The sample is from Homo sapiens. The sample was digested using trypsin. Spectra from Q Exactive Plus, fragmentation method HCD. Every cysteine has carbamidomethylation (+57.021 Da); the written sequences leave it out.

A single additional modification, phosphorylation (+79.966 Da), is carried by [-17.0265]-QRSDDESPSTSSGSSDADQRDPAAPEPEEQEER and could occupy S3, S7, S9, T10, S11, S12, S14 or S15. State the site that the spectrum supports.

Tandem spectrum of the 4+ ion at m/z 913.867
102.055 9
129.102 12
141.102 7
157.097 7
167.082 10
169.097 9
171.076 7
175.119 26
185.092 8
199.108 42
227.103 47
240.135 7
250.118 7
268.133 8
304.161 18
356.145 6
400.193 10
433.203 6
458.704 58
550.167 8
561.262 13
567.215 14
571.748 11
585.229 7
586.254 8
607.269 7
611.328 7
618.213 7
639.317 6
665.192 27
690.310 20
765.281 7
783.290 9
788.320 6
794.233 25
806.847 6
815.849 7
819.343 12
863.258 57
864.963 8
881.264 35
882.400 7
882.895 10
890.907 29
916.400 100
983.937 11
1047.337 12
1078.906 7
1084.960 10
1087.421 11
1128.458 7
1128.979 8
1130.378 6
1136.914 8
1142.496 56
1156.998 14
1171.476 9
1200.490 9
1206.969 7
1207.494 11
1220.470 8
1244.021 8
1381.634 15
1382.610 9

The site is S3, that is, [-17.0265]-QRS[+79.9663]DDESPSTSSGSSDADQRDPAAPEPEEQEER. It is S3, and not S7, that fits b4 at 550.167, b5 at 665.192 and b6 at 794.233. The ion evidence from b5 at 665.192, b6 at 794.233 and b7 at 881.264 matches a modified S3 and not a modification on S9. S3 accounts for b5 at 665.192, b6 at 794.233 and b7 at 881.264, which T10 cannot do.

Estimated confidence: 0.99
Fragment assignments:
102.055,immonium E
141.102,PA-28 internal
157.097,SP-28 internal
167.082,SP-18 internal
169.097,PA internal
175.119,y1
185.092,SP internal
199.108,PE-28 internal
227.103,PE internal
240.135,PAA internal
304.161,y2
356.145,EPE internal
400.193,DQR internal
433.203,y3
458.704,y7^2
550.167,b4
561.262,y4
567.215,b5-98
571.748,y9^2
607.269,y10^2
618.213,b11-18^2
665.192,b5
690.310,y5
783.290,b7-98
794.233,b6
819.343,y6
863.258,b7-18
881.264,b7
882.400,y15-17^2
882.895,y15-17^2 iso1
890.907,y15^2
916.400,y7
983.937,y17^2
1047.337,b9-18
1078.906,b20^2
1084.960,y19^2
1087.421,b21-98^2
1142.496,y9
1156.998,y21^2
1171.476,b23-98^2
1220.470,b23^2
1244.021,y23^2
1381.634,y12